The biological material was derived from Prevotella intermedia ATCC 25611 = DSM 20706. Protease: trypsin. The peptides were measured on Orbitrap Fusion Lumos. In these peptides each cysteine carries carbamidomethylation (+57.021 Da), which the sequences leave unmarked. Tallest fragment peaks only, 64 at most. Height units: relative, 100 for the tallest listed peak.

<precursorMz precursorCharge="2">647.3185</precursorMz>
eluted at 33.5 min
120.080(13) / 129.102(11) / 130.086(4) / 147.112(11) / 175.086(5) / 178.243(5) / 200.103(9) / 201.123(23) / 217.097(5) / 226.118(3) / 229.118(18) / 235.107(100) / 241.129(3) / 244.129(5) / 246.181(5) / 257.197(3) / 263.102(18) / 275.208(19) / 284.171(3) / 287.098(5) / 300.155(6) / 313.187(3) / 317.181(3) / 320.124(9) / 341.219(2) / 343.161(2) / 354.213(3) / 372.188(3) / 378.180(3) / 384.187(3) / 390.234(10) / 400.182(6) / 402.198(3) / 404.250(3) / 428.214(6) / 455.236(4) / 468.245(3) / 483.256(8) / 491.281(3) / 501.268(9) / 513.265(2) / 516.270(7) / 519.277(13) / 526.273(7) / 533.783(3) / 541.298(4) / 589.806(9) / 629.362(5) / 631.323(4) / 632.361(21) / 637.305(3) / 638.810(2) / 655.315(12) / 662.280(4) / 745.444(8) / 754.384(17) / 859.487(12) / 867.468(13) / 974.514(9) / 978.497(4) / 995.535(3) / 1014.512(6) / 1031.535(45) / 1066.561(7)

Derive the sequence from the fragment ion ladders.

In neutral form, the 2+ precursor at m/z 647.3185 has a mass of 1292.622 Da.

Starting from water plus a proton (19.018), the y series reads from the C-terminus:
y1 147.112: +128.094 = K
y2 275.208: +128.096 = K
y3 390.234: +115.026 = D
y4 519.277: +129.043 = E
y5 632.361: +113.084 = L/I
y6 745.444: +113.083 = L/I
y7 859.487: +114.043 = N
y8 974.514: +115.027 = D
y9 1031.535: +57.021 = G
Subtract the last y ion from the whole peptide (MH+): 262.09 = tentatively D + F, or M + M, order unknown

b ions in order from the N-terminus, measured from a proton (1.007):
b2 263.102: +262.095 = tentatively D + F, or M + M, order unknown
b3 320.124: +57.022 = G
b(n) 662.280: +342.156 = unidentified residues

From these steps alone: <gap 262.095>GDNLLEDKK. Mass does not tell L from I, so L stands for either.

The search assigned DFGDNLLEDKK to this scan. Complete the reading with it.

The gap of 262.095 is DF, calculated 262.095.
Whole peptide: calculated 1292.625 Da, measured 1292.622.

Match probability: 99%
Assigned peaks:
mz,ion
120.080,immonium F
129.102,y1-H2O+
130.086,y1-NH3+
147.112,y1+
235.107,a2+
244.129,int. DK
257.197,y2-H2O+
263.102,b2+
275.208,y2+
287.098,int. GDN
320.124,b3+
341.219,int. NLL
343.161,int. DNL
390.234,y3+
400.182,int. GDNL
501.268,y4-H2O+
516.270,y9++
519.277,y4+
589.806,y10++
632.361,y5+
638.810,prec-NH3++
662.280,b6+
745.444,y6+
859.487,y7+
974.514,y8+
1014.512,y9-NH3+
1031.535,y9+
Apparently also in the isolation window: DIAQLVEAGNHK, charge 2, m/z 647.84; its peaks: b2+ 229.118, y2+ 284.171, b3+ 300.155, b4+ 428.214, y4+ 455.236, y5+ 526.273, b5+ 541.298, y6+ 655.315, y7+ 754.384, y8+ 867.468, y10+ 1066.561